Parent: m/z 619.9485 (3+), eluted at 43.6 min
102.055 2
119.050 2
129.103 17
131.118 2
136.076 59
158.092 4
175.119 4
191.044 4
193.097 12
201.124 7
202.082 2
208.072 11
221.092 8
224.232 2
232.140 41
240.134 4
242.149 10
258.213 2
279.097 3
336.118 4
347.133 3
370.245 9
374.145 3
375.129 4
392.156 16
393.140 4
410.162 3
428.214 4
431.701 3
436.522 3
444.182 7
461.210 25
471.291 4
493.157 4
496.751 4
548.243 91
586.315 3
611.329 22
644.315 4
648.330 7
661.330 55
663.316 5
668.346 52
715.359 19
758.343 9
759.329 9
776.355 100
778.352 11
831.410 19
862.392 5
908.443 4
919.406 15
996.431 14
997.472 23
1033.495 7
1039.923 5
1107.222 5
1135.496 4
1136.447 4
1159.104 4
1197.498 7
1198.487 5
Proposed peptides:
* KQITDEM[Oxidation]GYDLSNDGR (near certain)
PTMs: oxidation on M7 | Elemental formula: C75H120N22O31S | Theoretical neutral mass: 1856.8211 Da | Matched intensity: 67% | Bond coverage: 12 of 15 | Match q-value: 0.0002 | Protein match: Cytosol aminopeptidase (S-Lap4, Q95R35) | Order not shown by the fragments: K1-I3, N13-D14
Ions assigned: 175.119 is y1, 232.140 is y2, 461.210 is y4, 548.243 is y5, 661.330 is y6, 776.355 is y7, 996.431 is y9, 370.245 is b3, 471.291 is b4, 586.315 is b5, 715.359 is b6, 862.392 is b7, 431.701 is b7++, 919.406 is b8, 1197.498 is b10, 158.092 is y1-NH3, 444.182 is y4-NH3, 758.343 is y7-H2O, 759.329 is y7-NH3, 240.134 is b2-NH3, 193.097 is GY-CO internal, 201.124 is LS internal, 202.082 is SN internal, 221.092 is GY internal, 242.149 is QI internal, 279.097 is YD internal, 336.118 is GYD internal, 493.157 is TDEM[Oxidation] internal, 102.055 is immonium E, 136.076 is immonium Y

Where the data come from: The analysed material came from Drosophila melanogaster. Conditions of this sample: strain: w1118; material: sperm from seminal vesicles; time: 7 days old; medium: cornmeal medium. The peptides result from digestion with trypsin. The spectra were recorded on Q Exactive.